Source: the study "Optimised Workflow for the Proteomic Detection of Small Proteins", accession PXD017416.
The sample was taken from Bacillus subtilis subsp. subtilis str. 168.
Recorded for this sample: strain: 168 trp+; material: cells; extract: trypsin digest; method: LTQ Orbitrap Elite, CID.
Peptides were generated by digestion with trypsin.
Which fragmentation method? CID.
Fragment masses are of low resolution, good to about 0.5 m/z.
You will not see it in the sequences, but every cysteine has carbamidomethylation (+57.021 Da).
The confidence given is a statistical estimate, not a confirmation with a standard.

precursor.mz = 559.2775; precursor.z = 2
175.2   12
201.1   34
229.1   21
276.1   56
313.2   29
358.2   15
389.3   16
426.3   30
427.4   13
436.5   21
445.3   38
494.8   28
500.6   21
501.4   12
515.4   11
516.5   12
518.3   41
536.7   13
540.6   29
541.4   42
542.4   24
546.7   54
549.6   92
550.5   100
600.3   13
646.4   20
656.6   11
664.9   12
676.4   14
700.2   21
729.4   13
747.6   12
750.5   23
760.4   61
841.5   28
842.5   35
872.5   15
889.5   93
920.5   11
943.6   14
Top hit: DIENQEITR - very strong
Molecular formula: C45H76N14O19; Calculated mass: 1116.5411 Da; Error: -0.6 ppm; Bond coverage: 7 of 8; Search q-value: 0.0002; Source protein: Uncharacterized protein YxjH (yxjH, P42319); Protein positions: 53-61; Protein's organism: Bacillus subtilis; Residues the ladder does not order: D1-I2
Marked peaks:
175.2   12 [y1]
201.1   34 [a2]
229.1   21 [b2]
276.1   56 [y2]
313.2   29 [none]
358.2   15 [b3]
389.3   16 [y3]
426.3   30 [none]
427.4   13 [none]
436.5   21 [none]
445.3   38 [y7^2]
494.8   28 [none]
500.6   21 [none]
501.4   12 [none]
515.4   11 [none]
516.5   12 [none]
518.3   41 [y4]
536.7   13 [none]
540.6   29 [none]
541.4   42 [none]
542.4   24 [none]
546.7   54 [none]
549.6   92 [none]
550.5   100 [parent-H2O^2]
600.3   13 [b5]
646.4   20 [y5]
656.6   11 [none]
664.9   12 [none]
676.4   14 [none]
700.2   21 [none]
729.4   13 [b6]
747.6   12 [none]
750.5   23 [none]
760.4   61 [y6]
841.5   28 [none]
842.5   35 [b7]
872.5   15 [none]
889.5   93 [y7]
920.5   11 [none]
943.6   14 [b8]